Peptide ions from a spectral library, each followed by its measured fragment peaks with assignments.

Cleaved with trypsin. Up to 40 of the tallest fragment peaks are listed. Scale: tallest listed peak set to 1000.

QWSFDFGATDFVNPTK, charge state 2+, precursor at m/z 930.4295
mass 120.081 height 702 id imm F
mass 130.069 height 467
mass 147.113 height 217 id y1
mass 156.078 height 257
mass 159.091 height 171 id imm W
mass 199.139 height 214
mass 207.113 height 172 id internal SF-CO
mass 235.107 height 178 id internal SF
mass 248.161 height 155 id y2
mass 270.123 height 417
mass 287.150 height 748 id a2
mass 315.145 height 302 id b2
mass 345.213 height 850 id y3
mass 350.135 height 397 id internal SFD
mass 385.151 height 235 id b3-NH3
mass 402.180 height 200 id b3
mass 442.232 height 229 id y4-NH3
mass 459.257 height 644 id y4
mass 558.329 height 180 id y5
mass 595.228 height 298
mass 646.258 height 383 id b5-H2O
mass 705.397 height 351 id y6
mass 793.336 height 132 id b6-H2O
mass 820.418 height 229 id y7
mass 902.525 height 266
mass 992.502 height 263 id y9
mass 1049.526 height 1000 id y10
mass 1098.635 height 157
mass 1137.463 height 224 id b10-H2O
mass 1186.575 height 168
mass 1196.595 height 683 id y11
mass 1260.706 height 370
mass 1284.529 height 138 id b11-H2O
mass 1311.621 height 492 id y12
mass 1333.639 height 124
mass 1458.691 height 249 id y13
mass 1497.649 height 174 id b13-H2O
mass 1545.723 height 467 id y14
mass 1823.846 height 132
mass 1841.881 height 944
Probability: 99%

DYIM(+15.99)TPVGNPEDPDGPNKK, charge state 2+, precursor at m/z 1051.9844
mass 103.123 height 95
mass 129.102 height 1000 id y1-H2O
mass 147.108 height 73
mass 156.142 height 79
mass 171.120 height 115
mass 174.160 height 718
mass 189.087 height 137
mass 242.180 height 147
mass 251.102 height 89 id a2
mass 259.169 height 57
mass 279.098 height 134 id b2
mass 327.216 height 57
mass 368.195 height 55 id internal PVGN
mass 392.182 height 121 id b3
mass 539.218 height 102 id b4
mass 543.326 height 280 id y5
mass 609.300 height 59 id internal PDGPNK
mass 622.258 height 54 id b5-H2O
mass 640.256 height 69
mass 709.315 height 111
mass 737.385 height 53
mass 755.405 height 660 id y7
mass 921.401 height 97
mass 973.533 height 136
mass 987.432 height 180
mass 994.472 height 49 id y18++
mass 1007.482 height 76
mass 1033.491 height 159
mass 1096.522 height 239 id y10
mass 1210.578 height 64 id y11
mass 1267.588 height 161 id y12
mass 1445.703 height 52 id y14-H2O
mass 1463.714 height 415 id y14
mass 1564.765 height 63 id y15
mass 1711.806 height 64 id y16
mass 1932.925 height 57
mass 2004.004 height 89
mass 2022.005 height 186
mass 2038.973 height 77
mass 2083.970 height 147
Probability: 99%

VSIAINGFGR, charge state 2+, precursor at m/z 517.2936
mass 120.081 height 25 id imm F
mass 129.102 height 17
mass 157.130 height 81
mass 159.112 height 127 id a2
mass 169.097 height 23 id b2-H2O
mass 173.129 height 96 id internal SI-CO
mass 175.119 height 29 id y1
mass 185.128 height 75 id internal IA
mass 187.108 height 156 id b2
mass 201.124 height 53 id internal SI
mass 215.114 height 16 id y2-NH3
mass 228.135 height 12 id internal IN
mass 232.140 height 26 id y2
mass 272.164 height 87
mass 282.182 height 198 id b3-H2O
mass 300.188 height 72 id b3
mass 343.233 height 22 id a4
mass 371.224 height 75 id b4
mass 379.209 height 25 id y3
mass 389.192 height 34
mass 407.206 height 27
mass 436.231 height 128 id y4
mass 533.247 height 68 id y5-NH3
mass 550.273 height 464 id y5
mass 646.329 height 32 id y6-NH3
mass 663.354 height 21
mass 663.357 height 558 id y6
mass 717.371 height 50 id y7-NH3
mass 734.394 height 1000 id y7
mass 847.481 height 308 id y8
mass 916.495 height 37 id y9-H2O
mass 934.511 height 316 id y9
Probability: 99%

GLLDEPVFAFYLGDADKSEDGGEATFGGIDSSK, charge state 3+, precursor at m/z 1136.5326
mass 129.102 height 110 id y1-H2O
mass 143.118 height 262 id a2
mass 169.134 height 86 id internal PV-CO
mass 171.113 height 170 id b2
mass 174.159 height 69
mass 197.128 height 82 id internal PV
mass 229.119 height 105 id internal LD
mass 284.191 height 95
mass 302.098 height 93 id internal DAD
mass 321.177 height 98 id y3
mass 344.197 height 64 id internal PVF
mass 358.162 height 63 id internal LDE
mass 399.224 height 82 id b4
mass 415.206 height 169
mass 436.204 height 92 id y4
mass 500.271 height 76 id a5
mass 528.265 height 70 id b5
mass 562.305 height 76 id internal PVFAF
mass 663.331 height 203 id y7
mass 725.368 height 93 id internal PVFAFY
mass 810.400 height 146 id y8
mass 911.447 height 136 id y9
mass 982.468 height 169
mass 1000.428 height 68
mass 1010.458 height 77
mass 1028.423 height 80
mass 1225.572 height 279 id y13
mass 1556.685 height 89 id y16
mass 2042.881 height 189 id y21
mass 2155.969 height 175 id y22
mass 2319.032 height 272 id y23
mass 2466.094 height 335 id y24
mass 2537.130 height 308 id y25
mass 2684.215 height 427 id y26
mass 2783.282 height 97 id y27
mass 2861.318 height 98
mass 2880.332 height 1000 id y28
mass 2990.357 height 88
mass 3008.381 height 96
mass 3123.403 height 173
Probability: 99%